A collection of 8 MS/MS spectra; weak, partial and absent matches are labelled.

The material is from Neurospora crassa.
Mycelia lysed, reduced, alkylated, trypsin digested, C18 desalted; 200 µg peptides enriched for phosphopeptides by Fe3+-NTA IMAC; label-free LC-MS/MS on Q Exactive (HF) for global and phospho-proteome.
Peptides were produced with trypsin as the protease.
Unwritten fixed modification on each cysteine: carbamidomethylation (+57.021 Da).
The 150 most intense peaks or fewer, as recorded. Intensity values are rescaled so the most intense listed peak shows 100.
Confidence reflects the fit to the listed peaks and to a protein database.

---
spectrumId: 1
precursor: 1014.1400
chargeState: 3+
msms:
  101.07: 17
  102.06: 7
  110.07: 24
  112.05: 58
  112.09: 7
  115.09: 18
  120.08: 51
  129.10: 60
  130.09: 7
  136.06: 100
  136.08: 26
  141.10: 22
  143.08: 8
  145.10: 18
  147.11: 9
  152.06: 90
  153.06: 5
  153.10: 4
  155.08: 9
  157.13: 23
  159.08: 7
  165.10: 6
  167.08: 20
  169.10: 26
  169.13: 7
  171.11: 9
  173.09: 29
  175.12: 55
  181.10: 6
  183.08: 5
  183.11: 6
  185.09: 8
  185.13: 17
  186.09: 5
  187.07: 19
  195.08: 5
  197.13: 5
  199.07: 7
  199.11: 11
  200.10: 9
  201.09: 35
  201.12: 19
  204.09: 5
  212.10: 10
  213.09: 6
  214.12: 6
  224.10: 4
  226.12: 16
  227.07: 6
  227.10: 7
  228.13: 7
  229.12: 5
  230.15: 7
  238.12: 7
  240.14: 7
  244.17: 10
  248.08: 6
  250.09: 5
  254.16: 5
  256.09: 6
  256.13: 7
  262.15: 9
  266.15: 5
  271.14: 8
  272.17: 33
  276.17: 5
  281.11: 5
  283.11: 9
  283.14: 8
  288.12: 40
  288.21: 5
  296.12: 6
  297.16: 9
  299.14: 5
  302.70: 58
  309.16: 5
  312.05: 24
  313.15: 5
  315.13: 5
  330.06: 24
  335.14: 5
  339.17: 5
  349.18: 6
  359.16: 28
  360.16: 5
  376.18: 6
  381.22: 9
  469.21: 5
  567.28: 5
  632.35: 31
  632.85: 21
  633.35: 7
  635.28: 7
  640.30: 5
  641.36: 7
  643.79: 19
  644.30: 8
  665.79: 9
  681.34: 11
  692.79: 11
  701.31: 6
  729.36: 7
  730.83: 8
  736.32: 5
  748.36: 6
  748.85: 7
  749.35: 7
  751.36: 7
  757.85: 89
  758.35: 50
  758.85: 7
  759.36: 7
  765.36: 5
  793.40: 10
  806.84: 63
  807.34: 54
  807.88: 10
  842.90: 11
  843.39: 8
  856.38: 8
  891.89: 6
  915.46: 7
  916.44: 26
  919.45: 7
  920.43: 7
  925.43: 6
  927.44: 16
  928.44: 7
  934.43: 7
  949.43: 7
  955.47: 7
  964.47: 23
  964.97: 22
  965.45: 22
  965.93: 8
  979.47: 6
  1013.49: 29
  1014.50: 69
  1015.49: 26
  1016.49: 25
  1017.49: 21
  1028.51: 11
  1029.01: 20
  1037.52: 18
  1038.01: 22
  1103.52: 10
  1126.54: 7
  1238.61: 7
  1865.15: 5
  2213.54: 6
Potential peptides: {"TADAQPTVT[Phospho]PPLSPGHVDASPPAANNNYR via the M+2 peak": 0.25, "TADAQPTVTPPLS[Phospho]PGHVDASPPAANNNYR via the M+2 peak": 0.15, "TADAQPT[Phospho]VTPPLSPGHVDASPPAANNNYR via the M+2 peak": 0.05, "TADAQPTVTPPLSPGHVDAS[Phospho]PPAANNNYR via the M+2 peak": 0.05}
The peaks do not settle the modification site.
Matched peaks (best match): 175.12: y1, 288.12: b3, 173.09: b2, 359.16: b4, 136.08: imm(Y), 110.07: imm(H), 964.47: b10-H3PO4, 1029.01: y20-NH3²⁺, 145.10: a2, 1037.52: y20²⁺, 101.07: imm(Q), 1028.51: y20-H2O²⁺, 1103.52: y10, 155.08: b2-H2O, 919.45: y8, 751.36: y6, 112.09: imm(R-NH3), 376.18: y6²⁺, 469.21: b5-H2O, 360.16: b4+i

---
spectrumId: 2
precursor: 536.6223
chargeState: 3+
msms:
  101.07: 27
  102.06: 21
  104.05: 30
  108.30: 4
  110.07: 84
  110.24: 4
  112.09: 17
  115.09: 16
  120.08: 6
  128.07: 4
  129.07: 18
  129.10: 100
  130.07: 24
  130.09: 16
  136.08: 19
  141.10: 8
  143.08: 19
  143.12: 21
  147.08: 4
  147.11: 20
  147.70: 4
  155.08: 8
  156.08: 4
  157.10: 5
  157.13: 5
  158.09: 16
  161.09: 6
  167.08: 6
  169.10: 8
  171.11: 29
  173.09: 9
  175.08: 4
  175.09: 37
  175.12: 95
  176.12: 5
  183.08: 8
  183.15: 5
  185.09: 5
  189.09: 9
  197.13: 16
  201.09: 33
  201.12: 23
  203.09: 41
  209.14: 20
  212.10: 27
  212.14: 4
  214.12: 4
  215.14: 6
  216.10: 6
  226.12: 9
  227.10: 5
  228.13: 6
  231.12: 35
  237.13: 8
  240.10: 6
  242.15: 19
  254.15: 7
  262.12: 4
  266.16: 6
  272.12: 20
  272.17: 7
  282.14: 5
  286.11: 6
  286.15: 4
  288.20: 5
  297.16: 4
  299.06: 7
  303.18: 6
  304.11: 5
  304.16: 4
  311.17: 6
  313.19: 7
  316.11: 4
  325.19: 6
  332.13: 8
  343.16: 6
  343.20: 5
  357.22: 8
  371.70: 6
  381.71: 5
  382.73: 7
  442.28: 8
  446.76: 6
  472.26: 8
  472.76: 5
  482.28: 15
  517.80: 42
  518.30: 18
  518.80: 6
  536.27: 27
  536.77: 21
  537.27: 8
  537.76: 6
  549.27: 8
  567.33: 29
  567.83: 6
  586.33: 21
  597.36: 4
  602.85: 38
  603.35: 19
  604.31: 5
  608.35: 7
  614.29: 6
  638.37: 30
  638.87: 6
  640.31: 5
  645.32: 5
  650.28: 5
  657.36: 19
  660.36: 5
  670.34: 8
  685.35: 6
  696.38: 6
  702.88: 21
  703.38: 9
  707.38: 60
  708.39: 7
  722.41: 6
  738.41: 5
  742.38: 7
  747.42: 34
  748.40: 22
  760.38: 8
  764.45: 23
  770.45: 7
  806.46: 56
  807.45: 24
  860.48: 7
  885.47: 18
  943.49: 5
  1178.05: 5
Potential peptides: {"MAEAAVAAQPAPRPAR via the M+1 peak": 0.99}
From protein: Translation initiation factor IF-2, mitochondrial (NCU06103, Q7S5I4)
Taxon: Neurospora crassa
Matched peaks: 175.12: y1, 517.80: y10²⁺, 203.09: b2, 602.85: y12²⁺, 175.09: a2, 747.42: y7-NH3, 104.05: imm(M), 638.37: y13²⁺, 567.33: y11²⁺, 101.07: imm(Q), 764.45: y7, 102.06: imm(E), 702.88: y14²⁺, 272.12: internal AEA, 242.15: internal AAV, 112.09: imm(R-NH3), 158.09: y1-NH3, 482.28: y9²⁺, 703.38: y14²⁺+i, 332.13: b3, 313.19: internal AAVA, 382.73: y7²⁺, 446.76: y8²⁺, 567.83: y11²⁺+i, 343.16: internal AEAA, 176.12: y1+i, 738.41: y15²⁺, 343.20: y3, 297.16: internal AQP

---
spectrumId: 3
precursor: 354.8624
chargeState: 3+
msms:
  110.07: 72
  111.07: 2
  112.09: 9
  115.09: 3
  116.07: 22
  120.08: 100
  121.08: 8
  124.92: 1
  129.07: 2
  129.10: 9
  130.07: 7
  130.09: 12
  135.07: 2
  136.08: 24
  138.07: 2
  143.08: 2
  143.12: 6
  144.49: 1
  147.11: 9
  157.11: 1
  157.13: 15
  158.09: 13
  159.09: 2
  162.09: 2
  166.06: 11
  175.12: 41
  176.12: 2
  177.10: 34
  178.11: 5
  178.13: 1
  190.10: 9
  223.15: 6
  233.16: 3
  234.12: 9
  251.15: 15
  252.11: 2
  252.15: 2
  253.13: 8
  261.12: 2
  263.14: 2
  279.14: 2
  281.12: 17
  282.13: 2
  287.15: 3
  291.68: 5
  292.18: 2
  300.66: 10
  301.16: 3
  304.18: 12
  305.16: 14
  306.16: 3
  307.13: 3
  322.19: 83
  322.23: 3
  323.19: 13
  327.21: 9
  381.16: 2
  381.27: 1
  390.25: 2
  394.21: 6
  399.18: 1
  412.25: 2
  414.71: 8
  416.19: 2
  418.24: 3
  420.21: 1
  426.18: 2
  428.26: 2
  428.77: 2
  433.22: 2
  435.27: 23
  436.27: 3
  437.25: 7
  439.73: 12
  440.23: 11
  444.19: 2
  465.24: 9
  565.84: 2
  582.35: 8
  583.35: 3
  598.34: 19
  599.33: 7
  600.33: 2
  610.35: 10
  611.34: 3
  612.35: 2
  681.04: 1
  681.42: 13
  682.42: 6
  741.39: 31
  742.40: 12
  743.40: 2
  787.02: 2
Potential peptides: {"AIHE[Methyl]YLFR": 0.90}
From protein: Plectin/eS10 N-terminal domain-containing protein (NCU06743, F5HE85)
Taxon: Neurospora crassa
Matched peaks: 120.08: imm(F), 322.19: b3, 110.07: imm(H), 175.12: y1, 741.39: b6, 136.08: imm(Y), 435.27: y3, 598.34: y4, 281.12: internal HE[Methyl], 157.13: a2, 251.15: internal IH, 305.16: y2-NH3, 158.09: y1-NH3, 323.19: b3+i, 304.18: b3-H2O, 439.73: y6²⁺, 742.40: b6+i, 440.23: y6²⁺+i, 465.24: b4, 112.09: imm(R-NH3), 253.13: internal HE[Methyl]-CO, 121.08: imm(F)+i, 437.25: a4, 599.33: y4+i, 394.21: internal IHE[Methyl], 223.15: internal IH-CO, 436.27: y3+i, 307.13: internal E[Methyl]Y, 306.16: y2-NH3+i, 418.24: y3-NH3, 279.14: internal E[Methyl]Y-CO, 426.18: internal HE[Methyl]Y-H2O, 176.12: y1+i, 743.40: b6+2i, 444.19: internal HE[Methyl]Y, 111.07: imm(H)+i, 282.13: internal HE[Methyl]+i, 157.11: y1-H2O, 420.21: internal E[Methyl]YL

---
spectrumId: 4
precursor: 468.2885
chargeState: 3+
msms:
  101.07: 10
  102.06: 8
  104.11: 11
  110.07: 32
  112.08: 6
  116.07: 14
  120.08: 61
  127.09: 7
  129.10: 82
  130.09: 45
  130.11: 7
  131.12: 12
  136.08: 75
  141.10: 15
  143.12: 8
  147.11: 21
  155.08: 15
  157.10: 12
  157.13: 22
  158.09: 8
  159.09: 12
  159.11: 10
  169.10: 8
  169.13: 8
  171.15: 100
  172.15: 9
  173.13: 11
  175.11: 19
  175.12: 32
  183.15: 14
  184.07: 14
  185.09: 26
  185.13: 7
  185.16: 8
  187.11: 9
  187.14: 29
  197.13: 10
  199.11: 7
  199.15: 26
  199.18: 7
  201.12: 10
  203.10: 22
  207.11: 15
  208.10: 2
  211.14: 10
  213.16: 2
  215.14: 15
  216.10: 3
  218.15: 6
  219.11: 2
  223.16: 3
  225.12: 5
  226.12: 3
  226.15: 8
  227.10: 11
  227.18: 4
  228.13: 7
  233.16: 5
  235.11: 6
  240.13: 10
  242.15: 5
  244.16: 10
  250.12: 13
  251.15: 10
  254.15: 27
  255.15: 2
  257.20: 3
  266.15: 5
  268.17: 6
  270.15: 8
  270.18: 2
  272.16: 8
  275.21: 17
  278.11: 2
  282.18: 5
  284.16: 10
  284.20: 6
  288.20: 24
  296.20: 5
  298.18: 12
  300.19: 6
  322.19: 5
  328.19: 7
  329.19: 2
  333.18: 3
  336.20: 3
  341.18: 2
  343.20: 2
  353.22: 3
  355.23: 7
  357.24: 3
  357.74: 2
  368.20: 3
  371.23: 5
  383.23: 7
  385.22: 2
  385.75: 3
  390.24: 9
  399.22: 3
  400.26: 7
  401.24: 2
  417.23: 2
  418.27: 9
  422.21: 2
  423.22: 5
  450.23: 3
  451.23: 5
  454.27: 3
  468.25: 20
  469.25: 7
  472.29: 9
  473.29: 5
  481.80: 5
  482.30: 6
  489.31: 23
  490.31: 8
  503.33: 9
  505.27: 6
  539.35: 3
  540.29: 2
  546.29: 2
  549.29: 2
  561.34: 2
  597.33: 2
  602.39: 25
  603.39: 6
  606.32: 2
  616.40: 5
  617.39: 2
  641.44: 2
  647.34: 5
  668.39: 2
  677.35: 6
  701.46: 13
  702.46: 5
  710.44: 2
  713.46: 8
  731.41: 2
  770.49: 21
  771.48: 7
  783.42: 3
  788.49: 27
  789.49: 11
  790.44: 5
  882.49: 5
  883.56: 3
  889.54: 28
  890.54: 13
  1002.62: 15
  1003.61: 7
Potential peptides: {"VVTTLTSVLAE[Methyl]KK": 0.90}
From protein: acetyl-CoA C-acetyltransferase (NCU02571, Q7SHP4)
Taxon: Neurospora crassa
Matched peaks: 171.15: a2, 129.10: y1-H2O, 130.09: y1-NH3, 889.54: y8, 788.49: y7, 199.15: b2, 602.39: y5, 489.31: y4, 147.11: y1, 275.21: y2, 1002.62: y9, 890.54: y8+i, 701.46: y6, 789.49: y7+i, 201.12: y3-NH3²⁺, 172.15: a2+i, 418.27: y3, 490.31: y4+i, 400.26: y3-H2O, 328.19: internal LAE[Methyl], 383.23: b4-H2O, 130.11: y1-H2O+i, 300.19: b3, 603.39: y5+i, 284.20: internal VLA, 282.18: b3-H2O, 371.23: internal SVLA, 385.75: y7-H2O²⁺, 257.20: y2-H2O, 343.20: internal AE[Methyl]K, 329.19: internal LAE[Methyl]+i, 417.23: internal TTLT, 401.24: b4

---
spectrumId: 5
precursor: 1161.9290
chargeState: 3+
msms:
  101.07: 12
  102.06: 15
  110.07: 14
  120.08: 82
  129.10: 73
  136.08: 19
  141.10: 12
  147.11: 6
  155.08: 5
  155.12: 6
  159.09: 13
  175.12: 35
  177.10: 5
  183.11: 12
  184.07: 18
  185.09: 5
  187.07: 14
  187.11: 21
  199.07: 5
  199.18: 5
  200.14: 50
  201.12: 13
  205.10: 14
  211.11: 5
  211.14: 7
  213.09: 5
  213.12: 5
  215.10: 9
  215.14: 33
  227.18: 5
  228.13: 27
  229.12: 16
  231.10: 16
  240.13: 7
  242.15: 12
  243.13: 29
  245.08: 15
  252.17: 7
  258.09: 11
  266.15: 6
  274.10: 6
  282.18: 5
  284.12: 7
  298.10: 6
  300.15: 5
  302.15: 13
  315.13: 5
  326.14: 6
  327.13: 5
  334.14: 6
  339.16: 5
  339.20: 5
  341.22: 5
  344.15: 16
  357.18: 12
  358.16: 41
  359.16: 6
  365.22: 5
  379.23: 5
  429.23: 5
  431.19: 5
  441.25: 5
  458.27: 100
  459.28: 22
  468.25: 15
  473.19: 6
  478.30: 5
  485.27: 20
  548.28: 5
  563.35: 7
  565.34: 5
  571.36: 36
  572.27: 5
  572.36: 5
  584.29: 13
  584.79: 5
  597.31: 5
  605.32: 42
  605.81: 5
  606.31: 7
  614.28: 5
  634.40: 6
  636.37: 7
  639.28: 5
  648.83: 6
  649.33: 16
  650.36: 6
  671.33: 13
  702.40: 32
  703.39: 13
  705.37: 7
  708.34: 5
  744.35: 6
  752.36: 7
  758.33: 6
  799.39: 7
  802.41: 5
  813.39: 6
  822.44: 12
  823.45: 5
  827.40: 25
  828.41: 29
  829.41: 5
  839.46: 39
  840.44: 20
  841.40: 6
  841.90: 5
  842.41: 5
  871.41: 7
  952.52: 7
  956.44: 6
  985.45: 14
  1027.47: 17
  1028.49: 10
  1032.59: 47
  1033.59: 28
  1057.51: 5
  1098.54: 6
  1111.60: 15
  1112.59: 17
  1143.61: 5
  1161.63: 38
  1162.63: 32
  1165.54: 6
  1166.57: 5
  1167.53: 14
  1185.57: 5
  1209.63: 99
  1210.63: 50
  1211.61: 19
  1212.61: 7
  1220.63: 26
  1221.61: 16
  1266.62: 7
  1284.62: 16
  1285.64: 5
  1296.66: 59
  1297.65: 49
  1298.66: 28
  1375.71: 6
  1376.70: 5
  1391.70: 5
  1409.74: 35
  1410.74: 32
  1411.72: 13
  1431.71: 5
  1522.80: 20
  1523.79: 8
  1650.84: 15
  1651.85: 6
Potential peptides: {"NLKEGEQGELSVFATEVQLLSPCLHMLPSVR via the M+2 peak": 0.80, "NLKEGEQGELSVFATEVQ[Deamidated]LLSPCLHMLPSVR via the M+1 peak": 0.15}
A deamidated peptide is hard to tell from a heavier isotope of the unmodified one.
From protein: lysine--tRNA ligase (NCU04020, Q1K609)
Taxon: Neurospora crassa
Matched peaks (best match): 458.27: y4, 1209.63: y10, 120.08: imm(F), 1296.66: y11, 200.14: a2, 1210.63: y10+i, 1297.65: y11+i, 605.32: y10²⁺, 839.46: y7, 571.36: y5, 175.12: y1, 1409.74: y12, 215.14: internal EL-CO, 702.40: y6, 1410.74: y12+i, 243.13: internal EL, 1298.66: y11+2i, 228.13: b2, 459.28: y4+i, 187.11: internal SV, 485.27: b4, 1522.80: y13, 1112.59: y9, 649.33: y11²⁺+i, 231.10: internal TE, 229.12: internal EV, 1284.62: b12, 102.06: imm(E), 468.25: b4-NH3, 110.07: imm(H), 187.07: internal EG, 985.45: b9, 584.29: b11-H2O²⁺, 201.12: internal LS, 671.33: b6, 242.15: internal QL, 822.44: y7-NH3, 183.11: internal LS-H2O, 101.07: imm(Q), 357.18: internal EVQ, 258.09: internal PC, 1523.79: y13+i, 799.39: b7, 705.37: y12²⁺, 752.36: internal PCLHML, 211.14: internal LP, 1266.62: b12-H2O, 1098.54: b10, 648.83: y11²⁺, 339.16: internal EVQ-H2O, 185.09: internal SP, 429.23: internal ELSV, 1285.64: b12+i, 339.20: b3-NH3, 572.36: y5+i, 315.13: internal GEQ, 1431.71: b13, 802.41: b15²⁺, 300.15: internal GEL, 584.79: b11-H2O²⁺+i, 211.11: b2-NH3, 823.45: y7-NH3+i, 441.25: y4-NH3, 639.28: internal PCLHM, 1391.70: y12-H2O, 341.22: internal VQL, 213.09: internal TE-H2O, 548.28: y9-NH3²⁺, 199.18: internal LL-CO, 227.18: internal LL, 1185.57: b11

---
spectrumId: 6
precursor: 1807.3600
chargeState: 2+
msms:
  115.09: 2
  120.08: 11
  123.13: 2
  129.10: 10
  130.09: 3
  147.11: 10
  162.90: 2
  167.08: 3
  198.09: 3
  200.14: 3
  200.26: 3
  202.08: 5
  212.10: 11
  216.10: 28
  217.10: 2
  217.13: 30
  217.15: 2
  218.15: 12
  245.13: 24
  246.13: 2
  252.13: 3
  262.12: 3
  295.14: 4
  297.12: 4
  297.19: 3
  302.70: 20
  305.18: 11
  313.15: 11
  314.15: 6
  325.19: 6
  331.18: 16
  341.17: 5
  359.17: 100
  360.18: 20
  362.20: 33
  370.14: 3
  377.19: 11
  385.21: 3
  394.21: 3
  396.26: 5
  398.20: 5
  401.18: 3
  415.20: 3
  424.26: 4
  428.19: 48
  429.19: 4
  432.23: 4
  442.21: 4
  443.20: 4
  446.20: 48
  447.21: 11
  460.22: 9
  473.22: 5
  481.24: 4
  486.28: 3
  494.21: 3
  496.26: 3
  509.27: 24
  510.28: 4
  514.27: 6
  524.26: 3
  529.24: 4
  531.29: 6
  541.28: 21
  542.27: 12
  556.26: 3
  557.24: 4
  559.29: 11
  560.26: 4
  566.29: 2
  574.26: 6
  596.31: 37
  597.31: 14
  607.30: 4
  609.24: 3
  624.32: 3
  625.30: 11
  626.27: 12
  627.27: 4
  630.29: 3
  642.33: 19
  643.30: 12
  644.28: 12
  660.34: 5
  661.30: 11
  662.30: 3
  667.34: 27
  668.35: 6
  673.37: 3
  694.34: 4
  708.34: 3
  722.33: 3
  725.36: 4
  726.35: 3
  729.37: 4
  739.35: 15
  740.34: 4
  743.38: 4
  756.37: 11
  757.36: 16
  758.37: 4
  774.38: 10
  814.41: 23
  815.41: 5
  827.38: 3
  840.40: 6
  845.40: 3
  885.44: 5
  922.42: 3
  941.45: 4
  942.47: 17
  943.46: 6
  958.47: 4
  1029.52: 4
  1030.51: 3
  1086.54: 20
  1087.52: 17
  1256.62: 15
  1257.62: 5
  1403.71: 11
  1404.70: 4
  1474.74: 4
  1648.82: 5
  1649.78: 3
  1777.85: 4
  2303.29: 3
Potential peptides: {"TNPFNSITTPGGLVS[Phospho]PTAGASSAFGLGSGAFASFGSAK via the M+2 peak": 0.70, "TNPFNSITT[Phospho]PGGLVSPTAGASSAFGLGSGAFASFGSAK via the M+2 peak": 0.10, "TNPFNSITTPGGLVSPT[Phospho]AGASSAFGLGSGAFASFGSAK via the M+2 peak": 0.05}
The peaks do not settle the modification site.
From protein: Translation initiation factor eIF4E3 (NCU09546, Q7S2B5)
Taxon: Neurospora crassa
Matched peaks (best match): 359.17: internal NPF, 446.20: internal PFNS, 596.31: y6, 362.20: y4, 216.10: b2, 667.34: y7, 509.27: y5, 814.41: y8, 1086.54: y12, 360.18: internal NPF+i, 942.47: y10, 757.36: b7-NH3, 1256.62: y14, 597.31: y6+i, 644.28: b6-NH3, 218.15: y2, 756.37: b7-H2O, 661.30: b6, 305.18: y3, 1403.71: y15, 120.08: imm(F), 559.29: internal PFNSI, 212.10: internal PGG, 447.21: internal PFNS+i, 313.15: b3, 129.10: y1-H2O, 774.38: b7, 147.11: y1, 460.22: b4, 325.19: internal PGGL, 574.26: b5, 668.35: y7+i, 815.41: y8+i, 660.34: internal PFNSIT, 885.44: y9, 473.22: internal NPFN, 398.20: internal PTAGA, 1648.82: y18, 202.08: internal GSG, 1257.62: y14+i, 510.28: y5+i, 1404.70: y15+i, 1029.52: y11, 958.47: b9-H2O, 442.21: b4-H2O, 1474.74: y16, 295.14: b3-H2O, 424.26: internal PGGLV, 443.20: b4-NH3, 557.24: b5-NH3, 198.09: b2-H2O, 662.30: b6+i, 130.09: y1-NH3, 200.14: y2-H2O, 556.26: b5-H2O, 217.10: b2+i

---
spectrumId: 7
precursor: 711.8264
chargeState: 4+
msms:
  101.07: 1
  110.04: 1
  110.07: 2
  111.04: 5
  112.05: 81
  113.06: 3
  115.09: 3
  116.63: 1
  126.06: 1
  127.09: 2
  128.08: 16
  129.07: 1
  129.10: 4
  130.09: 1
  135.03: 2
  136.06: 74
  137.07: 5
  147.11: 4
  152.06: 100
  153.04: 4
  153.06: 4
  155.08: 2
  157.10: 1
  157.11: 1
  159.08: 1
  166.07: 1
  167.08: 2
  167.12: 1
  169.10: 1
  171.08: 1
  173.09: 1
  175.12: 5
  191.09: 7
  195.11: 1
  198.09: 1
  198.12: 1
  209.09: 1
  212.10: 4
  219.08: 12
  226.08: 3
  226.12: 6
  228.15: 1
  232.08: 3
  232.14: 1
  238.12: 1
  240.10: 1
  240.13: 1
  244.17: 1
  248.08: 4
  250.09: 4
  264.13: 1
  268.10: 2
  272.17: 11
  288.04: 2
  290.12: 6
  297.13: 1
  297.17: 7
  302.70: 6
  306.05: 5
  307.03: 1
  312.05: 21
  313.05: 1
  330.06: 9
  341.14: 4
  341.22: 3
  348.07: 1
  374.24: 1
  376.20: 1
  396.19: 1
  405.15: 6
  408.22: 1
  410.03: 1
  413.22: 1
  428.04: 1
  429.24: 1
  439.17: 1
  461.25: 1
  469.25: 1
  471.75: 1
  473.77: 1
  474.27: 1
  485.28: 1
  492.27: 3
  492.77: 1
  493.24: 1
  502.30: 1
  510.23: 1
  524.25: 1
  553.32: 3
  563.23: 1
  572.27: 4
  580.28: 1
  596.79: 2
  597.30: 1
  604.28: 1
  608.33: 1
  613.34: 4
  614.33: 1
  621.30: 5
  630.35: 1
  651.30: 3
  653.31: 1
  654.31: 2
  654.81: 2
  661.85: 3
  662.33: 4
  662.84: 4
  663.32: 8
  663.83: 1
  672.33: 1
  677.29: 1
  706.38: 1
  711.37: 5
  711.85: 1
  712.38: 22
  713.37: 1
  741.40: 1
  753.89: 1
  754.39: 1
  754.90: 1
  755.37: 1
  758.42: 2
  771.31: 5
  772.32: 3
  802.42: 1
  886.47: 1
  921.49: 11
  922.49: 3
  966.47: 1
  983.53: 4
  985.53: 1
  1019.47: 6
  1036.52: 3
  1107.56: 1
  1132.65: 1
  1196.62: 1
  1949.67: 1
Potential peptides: {"TMTHT[Phospho]ATSNTNPPPSNQPQQQQGGIK via the M+1 peak": 0.10, "T[Phospho]MTHTATSNTNPPPSNQPQQQQGGIK via the M+1 peak": 0.10, "TMTHTATSNT[Phospho]NPPPSNQPQQQQGGIK via the M+1 peak": 0.10, "TMTHTATS[Phospho]NTNPPPSNQPQQQQGGIK via the M+1 peak": 0.10}
The peaks do not settle the modification site.
Matched peaks (best match): 983.53: y9, 147.11: y1, 129.10: y1-H2O, 492.27: y9²⁺, 110.07: imm(H), 758.42: y7, 130.09: y1-NH3, 754.39: y14²⁺+i, 753.89: y14²⁺, 741.40: y7-NH3, 630.35: y6, 101.07: imm(Q), 374.24: y4, 886.47: y8, 802.42: y15²⁺, 502.30: y5, 485.28: y5-NH3

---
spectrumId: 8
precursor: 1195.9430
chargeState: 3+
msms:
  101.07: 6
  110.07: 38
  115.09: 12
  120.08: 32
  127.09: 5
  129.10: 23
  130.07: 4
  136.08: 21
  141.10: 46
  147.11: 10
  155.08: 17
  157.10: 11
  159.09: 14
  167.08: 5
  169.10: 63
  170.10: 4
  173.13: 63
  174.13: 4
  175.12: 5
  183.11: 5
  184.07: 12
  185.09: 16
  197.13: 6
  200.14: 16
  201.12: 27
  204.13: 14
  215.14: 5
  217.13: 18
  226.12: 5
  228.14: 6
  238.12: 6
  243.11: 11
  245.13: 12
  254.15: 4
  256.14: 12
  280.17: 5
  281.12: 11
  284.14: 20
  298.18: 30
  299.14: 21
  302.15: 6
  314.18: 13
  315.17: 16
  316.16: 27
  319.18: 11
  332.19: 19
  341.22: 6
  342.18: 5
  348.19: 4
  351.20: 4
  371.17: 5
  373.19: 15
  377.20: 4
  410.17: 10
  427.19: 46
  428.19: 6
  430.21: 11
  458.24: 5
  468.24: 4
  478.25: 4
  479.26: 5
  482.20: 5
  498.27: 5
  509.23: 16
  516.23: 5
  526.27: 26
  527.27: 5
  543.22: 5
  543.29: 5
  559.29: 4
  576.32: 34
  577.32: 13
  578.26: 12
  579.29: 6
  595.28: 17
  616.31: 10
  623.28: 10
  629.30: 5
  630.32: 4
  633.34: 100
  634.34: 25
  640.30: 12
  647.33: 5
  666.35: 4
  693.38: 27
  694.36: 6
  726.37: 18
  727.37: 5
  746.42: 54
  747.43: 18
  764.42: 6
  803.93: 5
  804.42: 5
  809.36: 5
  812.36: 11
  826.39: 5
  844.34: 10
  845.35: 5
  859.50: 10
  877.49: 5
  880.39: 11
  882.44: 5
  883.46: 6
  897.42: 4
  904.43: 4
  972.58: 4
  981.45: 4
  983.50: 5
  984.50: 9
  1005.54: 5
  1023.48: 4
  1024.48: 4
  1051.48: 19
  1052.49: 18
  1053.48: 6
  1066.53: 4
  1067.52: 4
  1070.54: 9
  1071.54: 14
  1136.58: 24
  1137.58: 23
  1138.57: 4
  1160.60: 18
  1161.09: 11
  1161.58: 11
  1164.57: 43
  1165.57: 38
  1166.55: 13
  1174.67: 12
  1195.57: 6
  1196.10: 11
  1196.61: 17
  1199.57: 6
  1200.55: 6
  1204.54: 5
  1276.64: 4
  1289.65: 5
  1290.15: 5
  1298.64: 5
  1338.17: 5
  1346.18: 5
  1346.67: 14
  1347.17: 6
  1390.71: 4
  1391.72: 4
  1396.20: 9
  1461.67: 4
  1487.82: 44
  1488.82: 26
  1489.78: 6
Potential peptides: {"SLPAPSNQVN[Deamidated]WAGFYTLNHPSTTELILGPFQGK": 0.40, "SLPAPSNQVNWAGFYTLNHPSTTELILGPFQGK via the M+1 peak": 0.25, "SLPAPSNQVNWAGFYTLN[Deamidated]HPSTTELILGPFQGK": 0.15, "SLPAPSN[Deamidated]QVNWAGFYTLNHPSTTELILGPFQGK": 0.05}
A deamidated peptide is hard to tell from a heavier isotope of the unmodified one.
From protein: GAF domain nucleotide-binding protein (NCU01163, Q1K867)
Taxon: Neurospora crassa
Matched peaks (best match): 633.34: y6, 173.13: a2, 746.42: y7, 427.19: internal PSNQ, 1487.82: y14, 110.07: imm(H), 576.32: y5, 120.08: imm(F), 298.18: b3, 201.12: b2, 526.27: internal PSNQV, 1488.82: y14+i, 634.34: y6+i, 129.10: y1-H2O, 136.08: imm(Y), 299.14: internal PSN, 332.19: y3, 1160.60: y21²⁺, 595.28: internal PAPSNQ, 315.17: y3-NH3, 373.19: internal PFQ, 1346.67: y24²⁺, 204.13: y2, 159.09: imm(W), 577.32: y5+i, 314.18: y3-H2O, 430.21: internal GPFQ, 281.12: internal PSN-H2O, 1161.09: y21²⁺+i, 616.31: y6-NH3, 147.11: y1, 859.50: y8, 1396.20: y25²⁺, 1347.17: y24²⁺+i, 302.15: internal GPF, 101.07: imm(Q), 428.19: internal PSNQ+i, 1338.17: y24-NH3²⁺, 280.17: b3-H2O, 527.27: internal PSNQV+i, 479.26: y4, 342.18: internal NQV, 804.42: y15-H2O²⁺+i, 803.93: y15-H2O²⁺, 516.23: internal PSTTE, 183.11: b2-H2O, 559.29: y5-NH3, 351.20: b4-H2O, 972.58: y9, 174.13: a2+i